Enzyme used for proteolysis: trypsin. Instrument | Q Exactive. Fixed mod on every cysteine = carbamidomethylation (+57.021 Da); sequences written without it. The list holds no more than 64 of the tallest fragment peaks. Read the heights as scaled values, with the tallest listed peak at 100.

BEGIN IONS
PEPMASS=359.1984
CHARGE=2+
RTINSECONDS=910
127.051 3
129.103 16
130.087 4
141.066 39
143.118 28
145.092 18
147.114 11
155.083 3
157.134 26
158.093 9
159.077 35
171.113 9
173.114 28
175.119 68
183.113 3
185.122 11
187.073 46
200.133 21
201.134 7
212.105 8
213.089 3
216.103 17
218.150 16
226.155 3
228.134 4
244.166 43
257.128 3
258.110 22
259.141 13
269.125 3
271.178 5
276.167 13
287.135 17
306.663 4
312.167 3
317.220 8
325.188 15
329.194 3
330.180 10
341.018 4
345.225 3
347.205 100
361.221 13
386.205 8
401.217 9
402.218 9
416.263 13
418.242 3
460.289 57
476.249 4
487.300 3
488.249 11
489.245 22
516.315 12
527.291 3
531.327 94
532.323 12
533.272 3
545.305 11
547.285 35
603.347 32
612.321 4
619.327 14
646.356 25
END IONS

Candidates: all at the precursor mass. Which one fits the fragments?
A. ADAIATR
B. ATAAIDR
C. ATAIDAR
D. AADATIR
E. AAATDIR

A.

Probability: 99%
Annotated peaks: 175.12 = y1, 276.17 = y2, 347.21 = y3, 460.29 = y4, 531.33 = y5, 646.36 = y6, 187.07 = b2, 258.11 = b3, 158.09 = y1-NH3, 259.14 = y2-NH3, 329.19 = y3-H2O, 330.18 = y3-NH3, 159.08 = a2